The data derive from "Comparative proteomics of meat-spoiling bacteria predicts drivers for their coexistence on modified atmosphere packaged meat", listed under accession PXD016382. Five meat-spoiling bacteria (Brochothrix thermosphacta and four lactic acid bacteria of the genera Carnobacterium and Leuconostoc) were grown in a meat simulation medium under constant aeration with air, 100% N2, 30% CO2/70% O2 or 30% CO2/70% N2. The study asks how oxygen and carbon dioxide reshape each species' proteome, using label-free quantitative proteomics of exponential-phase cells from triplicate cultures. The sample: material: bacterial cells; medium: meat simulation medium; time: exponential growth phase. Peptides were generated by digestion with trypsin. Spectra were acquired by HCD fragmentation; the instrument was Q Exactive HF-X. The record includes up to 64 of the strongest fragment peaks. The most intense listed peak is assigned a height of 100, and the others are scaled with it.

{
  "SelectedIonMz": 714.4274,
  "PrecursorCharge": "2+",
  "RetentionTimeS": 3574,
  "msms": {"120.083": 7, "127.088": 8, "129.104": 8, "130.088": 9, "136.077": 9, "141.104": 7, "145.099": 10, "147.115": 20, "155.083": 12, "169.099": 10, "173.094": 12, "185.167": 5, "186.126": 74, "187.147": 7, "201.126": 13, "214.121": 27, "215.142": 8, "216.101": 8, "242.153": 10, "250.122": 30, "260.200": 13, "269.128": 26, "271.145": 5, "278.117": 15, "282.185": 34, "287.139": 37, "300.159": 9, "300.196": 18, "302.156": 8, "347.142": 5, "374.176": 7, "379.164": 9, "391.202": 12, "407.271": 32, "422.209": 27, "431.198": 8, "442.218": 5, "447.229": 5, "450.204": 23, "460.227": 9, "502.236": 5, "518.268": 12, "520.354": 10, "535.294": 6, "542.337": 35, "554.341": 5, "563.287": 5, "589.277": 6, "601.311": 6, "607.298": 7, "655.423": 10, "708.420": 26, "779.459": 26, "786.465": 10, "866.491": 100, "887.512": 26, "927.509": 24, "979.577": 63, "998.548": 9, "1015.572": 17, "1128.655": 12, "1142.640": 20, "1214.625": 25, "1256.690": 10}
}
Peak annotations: 129.104 [y1-H2O]; 130.088 [y1-NH3]; 147.115 [y1]; 201.126 [b2]; 260.200 [y2]; 282.185 [b3-H2O]; 300.196 [b3]; 542.337 [y5]; 655.423 [y6]; 786.465 [y7]; 887.512 [y8]; 998.548 [y9-NH3]; 1015.572 [y9]; 1128.655 [y10]
Possible identities:
- ISVLQTMLPNALK - 99%
Modified residues: none
Molecular formula: C64H114N16O18S
Calculated monoisotopic mass: 1426.8218 Da
Error: +12.9 ppm
Share of listed intensity explained: 22%
Observed mass: 1426.840 Da
Looks chimeric with: ATNYLSAGMIFLK/2 at m/z 714.89, with 173.094 [b2]; 287.139 [b3]; 407.271 [y3]; 450.204 [b4]; 520.354 [y4]; 563.287 [b5]; 708.420 [y6]; 779.459 [y7]; 866.491 [y8]; 979.577 [y9]; 1142.640 [y10]; 1256.690 [y11]